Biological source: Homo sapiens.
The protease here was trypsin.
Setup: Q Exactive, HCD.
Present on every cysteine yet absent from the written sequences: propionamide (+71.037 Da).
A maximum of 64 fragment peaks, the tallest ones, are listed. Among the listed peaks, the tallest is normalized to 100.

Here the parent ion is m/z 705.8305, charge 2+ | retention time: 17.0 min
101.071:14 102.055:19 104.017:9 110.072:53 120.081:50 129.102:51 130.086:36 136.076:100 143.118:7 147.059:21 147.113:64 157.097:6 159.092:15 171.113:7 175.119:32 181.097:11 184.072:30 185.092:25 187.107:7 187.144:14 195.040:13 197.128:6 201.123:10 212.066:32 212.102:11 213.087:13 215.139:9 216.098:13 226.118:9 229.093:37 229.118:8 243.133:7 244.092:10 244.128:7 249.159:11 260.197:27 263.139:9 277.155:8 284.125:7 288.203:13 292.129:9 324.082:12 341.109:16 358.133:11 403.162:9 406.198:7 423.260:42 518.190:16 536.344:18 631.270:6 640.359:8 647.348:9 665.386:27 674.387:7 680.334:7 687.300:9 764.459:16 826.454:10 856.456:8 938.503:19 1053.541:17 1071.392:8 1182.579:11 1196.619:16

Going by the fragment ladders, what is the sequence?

Precursor neutral mass is 1409.646 Da (m/z 705.8305, charge state 2+).

y fragments, read from the C-terminus, starting with one water and one proton (19.018):
y1 147.113: +128.095 = K
y2 260.197: +113.084 = L/I
y3 423.260: +163.063 = Y
y4 536.344: +113.084 = L/I
y5 665.386: +129.042 = E
y6 764.459: +99.073 = V
y7 938.503: +174.044 = C(+71.04)
y9 1182.579: +244.076 = a gap that fits D + E, or M(+15.99) + P (order open)
Gap from the last y ion to MH+: 228.07 = a gap that fits M + P, or N + N (order open)

b-ion series, N-terminus onward, starting at 1.007 (a proton):
b2 229.093: +228.086 = a gap that fits M + P, or N + N (order open)
b3 358.133: +129.040 = E

The complement of y 938.503 lies 115.02 from b 358.133: D

That gives <gap 228.086>EDCVELYLK; these steps do not settle the rest. L = Leu or Ile.

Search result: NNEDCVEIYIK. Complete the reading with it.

The gap of 228.086 is NN, calculated 228.086.
Its calculated mass is 1409.650 Da, and the precursor gives 1409.646.

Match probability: 99%
Fragment assignments: 147.113 is y1 +K; 260.197 is y2 +I; 423.260 is y3 +Y; 536.344 is y4 +I; 665.386 is y5 +E; 764.459 is y6 +V; 938.503 is y7 +C; 1182.579 is y9 +ED; 229.093 is b2 +NN; 358.133 is b3 +E; 129.102 is y1-H2O; 130.086 is y1-NH3; 212.066 is b2-NH3; 341.109 is b3-NH3; 201.123 is int. VE-CO; 215.139 is int. EI-CO; 216.098 is int. NE-CO; 229.118 is int. VE; 243.133 is int. EI; 244.092 is int. NE; 249.159 is int. IY-CO; 277.155 is int. IY; 403.162 is int. CVE; 406.198 is int. EIY; 518.190 is int. EDCV; 102.055 is E immonium; 136.076 is Y immonium